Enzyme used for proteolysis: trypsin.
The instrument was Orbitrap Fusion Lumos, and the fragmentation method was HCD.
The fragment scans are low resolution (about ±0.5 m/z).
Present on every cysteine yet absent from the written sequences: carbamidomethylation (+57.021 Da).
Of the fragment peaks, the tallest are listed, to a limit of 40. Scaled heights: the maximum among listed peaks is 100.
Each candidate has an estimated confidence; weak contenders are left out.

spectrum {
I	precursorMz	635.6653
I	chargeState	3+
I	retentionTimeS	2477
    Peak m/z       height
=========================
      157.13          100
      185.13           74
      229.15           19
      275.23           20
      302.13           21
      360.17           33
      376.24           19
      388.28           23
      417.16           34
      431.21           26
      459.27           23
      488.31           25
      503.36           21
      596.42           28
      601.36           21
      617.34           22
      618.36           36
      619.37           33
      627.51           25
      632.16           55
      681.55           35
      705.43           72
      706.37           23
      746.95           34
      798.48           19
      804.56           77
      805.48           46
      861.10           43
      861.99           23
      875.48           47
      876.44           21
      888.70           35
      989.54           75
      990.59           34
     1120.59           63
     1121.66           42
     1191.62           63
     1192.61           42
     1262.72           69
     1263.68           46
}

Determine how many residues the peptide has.
Residues: 18.

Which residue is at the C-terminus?
Lysine, symbol K.

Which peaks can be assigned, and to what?
275.23 is y2; 388.28 is y3; 503.36 is y4; 618.36 is y5; 705.43 is y6; 875.48 is y8; 989.54 is y9; 1120.59 is y10; 1191.62 is y11; 596.42 is y11++; 1262.72 is y12; 632.16 is y12++; 681.55 is y13++; 746.95 is y14++; 861.10 is y16++; 185.13 is b2; 157.13 is a2; 804.56 is y7 or y15++; 706.37 is y6 isotope; 876.44 is y8 isotope; 990.59 is y9 isotope; 1121.66 is y10 isotope; 1192.61 is y11 isotope; 1263.68 is y12 isotope

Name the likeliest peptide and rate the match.
#1 ALLDMVAAMNAVSDDIKK (very high, 99%)

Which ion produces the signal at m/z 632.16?
m/z 632.16 is labelled y12++, which refers to the last 12 residues (AAMNAVSDDIKK), charge 2+.

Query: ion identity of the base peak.
You are looking at a2 at m/z 157.13, which corresponds to the first 2 residues (AL), charge 1+, minus CO.

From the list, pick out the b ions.
b2.